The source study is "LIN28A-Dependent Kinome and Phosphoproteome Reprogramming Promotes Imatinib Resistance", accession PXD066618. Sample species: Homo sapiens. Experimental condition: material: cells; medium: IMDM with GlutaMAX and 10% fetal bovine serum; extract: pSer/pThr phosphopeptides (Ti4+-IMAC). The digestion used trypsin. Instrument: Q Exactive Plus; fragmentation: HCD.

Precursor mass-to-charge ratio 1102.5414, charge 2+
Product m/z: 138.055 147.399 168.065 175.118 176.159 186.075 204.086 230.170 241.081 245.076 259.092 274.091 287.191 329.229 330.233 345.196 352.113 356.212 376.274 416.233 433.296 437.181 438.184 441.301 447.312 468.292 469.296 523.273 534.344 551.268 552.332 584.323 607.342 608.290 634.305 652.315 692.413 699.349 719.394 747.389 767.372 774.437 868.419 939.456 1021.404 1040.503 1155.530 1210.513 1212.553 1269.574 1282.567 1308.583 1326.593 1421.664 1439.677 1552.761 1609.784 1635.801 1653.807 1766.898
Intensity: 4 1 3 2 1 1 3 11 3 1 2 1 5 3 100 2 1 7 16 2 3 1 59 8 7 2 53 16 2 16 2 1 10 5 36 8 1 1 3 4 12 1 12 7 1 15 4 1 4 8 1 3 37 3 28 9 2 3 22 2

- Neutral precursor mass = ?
  2203.068 Da, the result of (m/z minus 1.00728) times 2.

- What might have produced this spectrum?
  [+229.1629]-GC[+47.9847]ITIIGGGDTATC[+57.0215]C[+57.0215]AK[+229.1629] - 90%

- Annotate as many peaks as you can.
  whole tag 230.170
b1 287.191
y1 376.274
b2 438.184
y2 447.312
a3 523.273
b3 551.268
y3 607.342
b4-H2O 634.305
b4 652.315
b5-H2O 747.389
y4 767.372
y5 868.419
y6 939.456
y7 1040.503
y8 1155.530
y9 1212.553
y10 1269.574
y11-H2O 1308.583
y11 1326.593
y12-H2O 1421.664
y12 1439.677
y13 1552.761
y14-H2O 1635.801
y14 1653.807
y15 1766.898

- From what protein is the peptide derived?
  Phosphoglycerate kinase 1 (PGK1, P00558), residues 366 to 382.

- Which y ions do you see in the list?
  y1, y2, y3, y4, y5, y6, y7, y8, y9, y10, y11, y12, y13, y14 and y15.

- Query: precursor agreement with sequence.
  m/z calculated: 1102.5417. Resulting error: -0.3 ppm.